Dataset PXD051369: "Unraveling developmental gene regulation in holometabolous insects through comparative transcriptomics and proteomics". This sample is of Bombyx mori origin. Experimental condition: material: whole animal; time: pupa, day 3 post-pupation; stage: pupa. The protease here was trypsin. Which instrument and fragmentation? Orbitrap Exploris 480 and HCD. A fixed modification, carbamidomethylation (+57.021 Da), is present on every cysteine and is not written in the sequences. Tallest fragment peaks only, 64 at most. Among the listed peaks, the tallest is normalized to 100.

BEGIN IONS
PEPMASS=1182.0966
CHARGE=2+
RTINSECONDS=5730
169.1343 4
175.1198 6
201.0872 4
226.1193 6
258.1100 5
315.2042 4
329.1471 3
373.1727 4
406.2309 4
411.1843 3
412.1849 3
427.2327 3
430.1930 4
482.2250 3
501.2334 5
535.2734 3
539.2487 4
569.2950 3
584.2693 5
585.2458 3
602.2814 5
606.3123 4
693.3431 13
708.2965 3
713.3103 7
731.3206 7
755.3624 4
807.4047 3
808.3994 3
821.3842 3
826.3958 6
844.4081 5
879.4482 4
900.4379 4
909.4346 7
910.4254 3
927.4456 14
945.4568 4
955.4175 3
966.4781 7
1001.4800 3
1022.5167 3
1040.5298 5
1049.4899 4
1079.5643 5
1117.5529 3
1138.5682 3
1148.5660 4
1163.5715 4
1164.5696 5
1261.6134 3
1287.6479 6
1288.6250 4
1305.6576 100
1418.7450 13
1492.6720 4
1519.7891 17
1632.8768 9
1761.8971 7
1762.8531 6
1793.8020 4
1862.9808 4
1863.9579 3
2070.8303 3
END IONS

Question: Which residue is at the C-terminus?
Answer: Lysine, i.e. K.

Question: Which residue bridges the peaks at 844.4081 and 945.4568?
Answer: Gap of 101.0487 observed, consistent with residue mass 101.0477 for threonine (T).

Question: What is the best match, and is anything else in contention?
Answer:
1. ATAEQTELTIPELSSVSAETASK	99%

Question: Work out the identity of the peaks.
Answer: 1305.6576 y13 | 1519.7891 y15 | 927.4456 b9-H2O | 1418.7450 y14 | 693.3431 y7 | 1632.8768 y16 | 731.3206 b7 | 966.4781 y10 | 713.3103 b7-H2O | 226.1193 b3-H2O | 826.3958 b8-H2O | 1287.6479 y13-H2O | 602.2814 b6 | 584.2693 b6-H2O | 1040.5298 b10-H2O | 258.1100 int EQ | 844.4081 b8 | 1079.5643 y11 | 501.2334 b5 | 373.1727 b4 | 606.3123 y6 | 201.0872 int AE | 879.4482 y9 | 430.1930 int TAEQ | 1862.9808 y18 | 1288.6250 y13-NH3 | 406.2309 y4 | 945.4568 b9 | 535.2734 y5 | 329.1471 int AEQ | 1138.5682 b11-NH3